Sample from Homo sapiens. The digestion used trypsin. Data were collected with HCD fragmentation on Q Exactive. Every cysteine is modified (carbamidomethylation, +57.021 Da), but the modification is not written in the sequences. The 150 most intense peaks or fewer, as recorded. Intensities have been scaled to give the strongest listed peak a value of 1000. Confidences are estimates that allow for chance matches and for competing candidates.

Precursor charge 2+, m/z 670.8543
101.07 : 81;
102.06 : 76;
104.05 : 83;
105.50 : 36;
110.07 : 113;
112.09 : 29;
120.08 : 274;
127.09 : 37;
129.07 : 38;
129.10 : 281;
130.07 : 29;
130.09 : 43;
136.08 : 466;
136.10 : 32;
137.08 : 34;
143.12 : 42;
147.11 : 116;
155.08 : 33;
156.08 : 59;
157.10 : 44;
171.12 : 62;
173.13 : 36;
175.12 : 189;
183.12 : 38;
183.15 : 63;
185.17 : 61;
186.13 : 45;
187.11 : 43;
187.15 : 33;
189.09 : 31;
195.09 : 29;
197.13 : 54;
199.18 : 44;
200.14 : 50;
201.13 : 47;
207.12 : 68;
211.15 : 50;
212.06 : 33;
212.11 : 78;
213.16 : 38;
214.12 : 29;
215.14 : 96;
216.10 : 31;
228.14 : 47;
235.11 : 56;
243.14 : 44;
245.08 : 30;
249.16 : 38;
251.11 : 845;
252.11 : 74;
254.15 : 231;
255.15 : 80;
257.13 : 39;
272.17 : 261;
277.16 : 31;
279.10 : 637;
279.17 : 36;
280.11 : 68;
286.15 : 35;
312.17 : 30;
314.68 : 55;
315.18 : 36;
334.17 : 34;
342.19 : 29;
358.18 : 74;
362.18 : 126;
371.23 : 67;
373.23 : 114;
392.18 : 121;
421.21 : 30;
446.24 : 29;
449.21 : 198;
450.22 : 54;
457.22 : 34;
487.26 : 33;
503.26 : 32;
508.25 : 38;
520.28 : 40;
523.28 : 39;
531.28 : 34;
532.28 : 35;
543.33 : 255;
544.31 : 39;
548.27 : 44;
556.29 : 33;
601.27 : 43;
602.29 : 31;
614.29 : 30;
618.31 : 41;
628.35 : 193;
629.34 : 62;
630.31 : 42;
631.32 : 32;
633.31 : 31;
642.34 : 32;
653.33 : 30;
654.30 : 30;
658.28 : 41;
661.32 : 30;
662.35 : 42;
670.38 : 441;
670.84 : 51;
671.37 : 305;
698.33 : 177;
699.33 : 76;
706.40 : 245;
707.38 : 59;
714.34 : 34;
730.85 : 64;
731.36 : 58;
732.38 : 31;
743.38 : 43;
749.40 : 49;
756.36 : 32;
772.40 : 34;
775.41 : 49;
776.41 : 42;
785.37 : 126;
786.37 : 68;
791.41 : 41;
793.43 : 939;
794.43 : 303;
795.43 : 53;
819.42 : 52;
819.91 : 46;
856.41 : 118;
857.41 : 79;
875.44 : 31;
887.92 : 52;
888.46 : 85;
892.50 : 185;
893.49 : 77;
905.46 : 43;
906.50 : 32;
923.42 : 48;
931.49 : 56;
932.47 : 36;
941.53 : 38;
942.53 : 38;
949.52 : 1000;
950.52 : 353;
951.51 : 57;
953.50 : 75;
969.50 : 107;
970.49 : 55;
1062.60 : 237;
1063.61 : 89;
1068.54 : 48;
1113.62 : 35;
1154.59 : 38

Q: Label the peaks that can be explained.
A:
mz,ion
175.12,y1+ +R
272.17,y2+ +P
373.23,y3+ +T
543.33,y5+ +GL
706.40,y6+ +Y
793.43,y7+ +S
892.50,y8+ +V
949.52,y9+ +G
1062.60,y10+ +L
279.10,b2+ +DY
392.18,b3+ +L
449.21,b4+ +G
548.27,b5+ +V
255.15,y2-NH3+
775.41,y7-H2O+
523.28,y10-NH3++
251.11,a2+
662.35,prec-NH3++
143.12,LG-CO internal
171.12,LG internal
187.11,VS internal
187.15,LT-CO internal
197.13,LT-H2O internal
215.14,LT internal
249.16,YL-CO internal
277.16,YL internal
112.09,immonium R-NH3
136.08,immonium Y
137.08,immonium Y isotope
252.11,a2+ isotope
280.11,b2+ isotope
450.22,b4+ isotope
776.41,y7-H2O+ isotope
794.43,y7+ isotope
795.43,y7+ 2nd isotope
1063.61,y10+ isotope

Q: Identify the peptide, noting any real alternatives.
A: DYLGVSYGLTPR (prob. 99%)

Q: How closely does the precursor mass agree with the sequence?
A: Using the theoretical m/z of 670.8459, one obtains an error of +12.5 ppm.